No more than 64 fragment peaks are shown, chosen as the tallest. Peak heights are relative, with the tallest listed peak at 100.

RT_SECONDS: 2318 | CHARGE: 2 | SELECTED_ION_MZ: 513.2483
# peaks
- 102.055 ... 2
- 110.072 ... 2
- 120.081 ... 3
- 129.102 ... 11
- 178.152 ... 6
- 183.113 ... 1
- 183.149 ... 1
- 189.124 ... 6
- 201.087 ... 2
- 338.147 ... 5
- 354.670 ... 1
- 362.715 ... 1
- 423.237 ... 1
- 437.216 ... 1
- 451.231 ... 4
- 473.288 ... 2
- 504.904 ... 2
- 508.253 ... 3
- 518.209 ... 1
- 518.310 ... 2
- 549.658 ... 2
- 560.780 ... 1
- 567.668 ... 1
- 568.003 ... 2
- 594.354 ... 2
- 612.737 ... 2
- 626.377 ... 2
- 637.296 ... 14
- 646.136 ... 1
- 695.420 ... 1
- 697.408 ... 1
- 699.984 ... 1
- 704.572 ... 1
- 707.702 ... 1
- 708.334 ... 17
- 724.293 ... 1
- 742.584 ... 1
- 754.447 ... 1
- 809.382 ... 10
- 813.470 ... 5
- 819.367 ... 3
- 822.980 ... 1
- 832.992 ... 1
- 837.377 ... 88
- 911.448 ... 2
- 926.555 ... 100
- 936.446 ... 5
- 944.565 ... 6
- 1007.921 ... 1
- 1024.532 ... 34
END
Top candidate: AEHLGEAEVA - 0.99
Formula: C43H68N12O17
Precursor error: -0.5 ppm
Bonds covered: 8 of 9
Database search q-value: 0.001
From protein: Mannosyl-oligosaccharide glucosidase (MOGS, Q13724)
Position in protein: 615-624
Taxon: Homo sapiens
Neutral mass: 1024.482 Da
Order not shown by the fragments: A1-E2
Assigned peaks:
m/z 837.38: b8
m/z 708.33: b7
m/z 637.30: b6
m/z 809.38: a8
m/z 189.12: y2
m/z 936.45: b9
m/z 338.15: b3
m/z 451.23: b4
m/z 819.37: b8-18
m/z 508.25: b5
m/z 102.06: imm(E)
m/z 201.09: b2
m/z 110.07: imm(H)
m/z 437.22: internal-EHLG
m/z 354.67: b7(2+)
m/z 423.24: a4

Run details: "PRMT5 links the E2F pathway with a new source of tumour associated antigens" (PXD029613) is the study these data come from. The sample was sourced from Homo sapiens. HLA class I complexes immunoprecipitated with W6/32 antibody, eluted with acetic acid, peptides separated on ProSwift RP-1S into two pooled fractions (even/odd), label-free, Orbitrap Fusion Lumos. The peptides were measured without protease digestion. The instrument in this experiment was Orbitrap Fusion Lumos.